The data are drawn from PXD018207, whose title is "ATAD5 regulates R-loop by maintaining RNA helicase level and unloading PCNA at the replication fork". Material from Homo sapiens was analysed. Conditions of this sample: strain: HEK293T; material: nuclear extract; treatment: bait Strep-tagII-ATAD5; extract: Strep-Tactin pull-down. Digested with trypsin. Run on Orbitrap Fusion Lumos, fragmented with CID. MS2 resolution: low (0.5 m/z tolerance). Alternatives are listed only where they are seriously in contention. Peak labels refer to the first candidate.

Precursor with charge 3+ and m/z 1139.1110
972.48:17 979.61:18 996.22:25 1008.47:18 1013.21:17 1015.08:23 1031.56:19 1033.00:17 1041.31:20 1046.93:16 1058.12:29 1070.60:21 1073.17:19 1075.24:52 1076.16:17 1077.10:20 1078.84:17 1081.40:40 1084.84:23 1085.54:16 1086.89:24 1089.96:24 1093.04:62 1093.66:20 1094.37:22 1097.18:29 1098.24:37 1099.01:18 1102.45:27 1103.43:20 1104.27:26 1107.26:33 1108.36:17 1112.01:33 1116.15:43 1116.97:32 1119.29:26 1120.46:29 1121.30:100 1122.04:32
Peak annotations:
- y10, 1102.45
- b22^2, 1093.04
- y10 13C, 1103.43
Rank 1: MANNDSEDSGC[+57.0215]GAADEGYGGPEEEEEAEGVPRS
Posterior probability: 50%
Next best: another sequence or form (prob. 50%)